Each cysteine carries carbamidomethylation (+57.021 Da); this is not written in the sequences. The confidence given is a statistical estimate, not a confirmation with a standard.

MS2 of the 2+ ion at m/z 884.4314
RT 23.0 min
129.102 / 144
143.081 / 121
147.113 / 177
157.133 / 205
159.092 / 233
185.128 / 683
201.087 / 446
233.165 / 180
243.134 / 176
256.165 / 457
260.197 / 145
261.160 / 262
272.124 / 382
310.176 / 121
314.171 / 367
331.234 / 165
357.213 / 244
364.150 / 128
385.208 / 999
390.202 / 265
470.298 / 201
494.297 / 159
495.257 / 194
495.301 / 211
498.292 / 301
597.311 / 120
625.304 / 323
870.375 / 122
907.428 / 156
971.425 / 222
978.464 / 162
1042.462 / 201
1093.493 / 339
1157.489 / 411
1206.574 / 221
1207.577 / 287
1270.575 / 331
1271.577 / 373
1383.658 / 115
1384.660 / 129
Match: LAAEIIDATNNM[Oxidation]GGAYK (confidence 0.99)
Modifications: oxidation on M12
Formula: C75H122N20O27S
Calculated monoisotopic mass: 1766.8509 Da
Explained intensity: 79%
Bonds covered: 11 of 16
Protein: Small ribosomal subunit protein uS7 (rpsG, A3DIZ8)
Protein's organism: Acetivibrio thermocellus
Fragment annotation: y1-H2O 129.102; int. AA 143.081; y1 147.113; a2 157.133; b2 185.128; int. AE 201.087; int. EI 243.134; b3 256.165; int. AAE 272.124; y2 310.176; int. AEI 314.171; a4 357.213; b4 385.208; a5 470.298; y5 495.257; b5 498.292; y8 870.375; y9-CH4SO 907.428; y9 971.425; y10-CH4SO 978.464; y10 1042.462; y11-CH4SO 1093.493; y11 1157.489; y12-CH4SO 1206.574; y12-CH4SO 13C 1207.577; y12 1270.575; y12 13C 1271.577; y13 1383.658; y13 13C 1384.660

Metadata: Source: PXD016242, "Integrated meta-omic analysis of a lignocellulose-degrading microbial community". Conditions of this sample: organism: SEM1b microbial consortium (Ruminiclostridium thermocellum, Coprothermobacter proteolyticus, Methanothermobacter thermautotrophicus and others); material: cells from culture; medium: spruce cellulose medium; time: 13 h. The peptides come from proteins digested with trypsin. Fragmentation was carried out by HCD, with Q Exactive as the instrument.